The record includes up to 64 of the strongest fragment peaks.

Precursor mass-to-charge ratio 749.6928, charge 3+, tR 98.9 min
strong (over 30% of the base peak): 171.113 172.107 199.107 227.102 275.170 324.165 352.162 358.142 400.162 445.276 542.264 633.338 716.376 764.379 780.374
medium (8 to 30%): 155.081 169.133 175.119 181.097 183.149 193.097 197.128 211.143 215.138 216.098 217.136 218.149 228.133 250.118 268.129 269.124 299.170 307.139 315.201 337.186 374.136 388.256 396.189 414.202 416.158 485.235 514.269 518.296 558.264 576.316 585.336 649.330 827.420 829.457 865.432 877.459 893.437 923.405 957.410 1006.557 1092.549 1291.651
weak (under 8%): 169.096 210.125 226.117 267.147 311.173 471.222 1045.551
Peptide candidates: {"GGPGMPEM(ox)LAPTSQIMGMGLGAK": "favoured, 65%", "GGPGM(ox)PEMLAPTSQIMGMGLGAK": "outside chance, 30%"}
The peaks do not settle the modification site.
Organism: Priestia megaterium
Measured neutral mass: 2246.057 Da
Annotation (top candidate): 218.149 y2; 275.170 y3; 388.256 y4; 445.276 y5; 576.316 y6; 633.338 y7; 764.379 y8; 877.459 y9; 1092.549 y11; 269.124 b4; 400.162 b5; 957.410 b10; 228.133 int GLG; 299.170 int GLGA; 358.142 int MPE; 374.136 int PEM(ox)

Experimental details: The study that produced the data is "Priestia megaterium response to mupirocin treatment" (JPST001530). This one is from Priestia megaterium NBRC 15308 = ATCC 14581. Sample conditions: strain: NBRC 15308 (ATCC 14581). Protein cleavage by trypsin. The measurements were made on Q Exactive.